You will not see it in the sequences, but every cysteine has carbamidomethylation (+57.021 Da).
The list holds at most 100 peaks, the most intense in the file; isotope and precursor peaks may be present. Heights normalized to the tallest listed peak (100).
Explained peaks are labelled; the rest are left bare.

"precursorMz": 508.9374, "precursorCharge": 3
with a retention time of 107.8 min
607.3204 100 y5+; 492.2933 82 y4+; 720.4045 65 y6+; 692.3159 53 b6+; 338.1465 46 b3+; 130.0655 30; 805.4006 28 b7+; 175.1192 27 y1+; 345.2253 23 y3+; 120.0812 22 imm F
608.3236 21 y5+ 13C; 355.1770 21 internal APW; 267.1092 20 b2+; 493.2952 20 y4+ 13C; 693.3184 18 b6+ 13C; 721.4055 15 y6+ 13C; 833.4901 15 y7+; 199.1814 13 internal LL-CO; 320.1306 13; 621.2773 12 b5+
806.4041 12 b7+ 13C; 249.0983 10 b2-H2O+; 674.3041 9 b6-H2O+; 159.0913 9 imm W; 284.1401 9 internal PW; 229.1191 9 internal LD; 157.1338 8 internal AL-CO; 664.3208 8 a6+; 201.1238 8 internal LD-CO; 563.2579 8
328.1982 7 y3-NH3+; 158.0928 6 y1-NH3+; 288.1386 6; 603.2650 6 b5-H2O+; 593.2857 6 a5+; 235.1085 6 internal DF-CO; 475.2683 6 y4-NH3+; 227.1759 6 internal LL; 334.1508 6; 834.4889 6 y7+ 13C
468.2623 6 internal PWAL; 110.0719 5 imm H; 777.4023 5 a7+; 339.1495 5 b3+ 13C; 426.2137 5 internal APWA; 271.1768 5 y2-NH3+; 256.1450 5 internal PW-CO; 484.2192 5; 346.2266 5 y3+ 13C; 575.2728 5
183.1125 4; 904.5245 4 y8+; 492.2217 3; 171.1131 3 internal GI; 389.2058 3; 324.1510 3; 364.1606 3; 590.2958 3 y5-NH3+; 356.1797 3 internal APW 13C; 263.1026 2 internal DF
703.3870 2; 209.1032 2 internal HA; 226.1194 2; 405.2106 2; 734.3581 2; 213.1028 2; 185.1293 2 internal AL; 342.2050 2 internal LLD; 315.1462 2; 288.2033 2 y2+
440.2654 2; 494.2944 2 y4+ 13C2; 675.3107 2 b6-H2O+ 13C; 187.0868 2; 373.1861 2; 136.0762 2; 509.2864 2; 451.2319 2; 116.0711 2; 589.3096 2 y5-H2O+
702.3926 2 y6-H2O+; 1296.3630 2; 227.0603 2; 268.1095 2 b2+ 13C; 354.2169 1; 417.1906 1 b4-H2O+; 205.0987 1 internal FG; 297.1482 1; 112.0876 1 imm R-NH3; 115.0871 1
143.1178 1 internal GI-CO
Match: EHAPWALLDFGIR (very strong, 99%)
PTMs: none
Mass error: +1.2 ppm
Share of listed intensity explained: 87%
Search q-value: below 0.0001
Organism: Paracoccus denitrificans

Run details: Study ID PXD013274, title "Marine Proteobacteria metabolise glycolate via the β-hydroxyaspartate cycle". Species of origin: Paracoccus denitrificans PD1222. Conditions of this sample: strain: PD1222; material: cells; time: mid-exponential phase; extract: SDS lysate, tryptic peptides (SP3). The protease used was trypsin. Spectrometer: Q Exactive.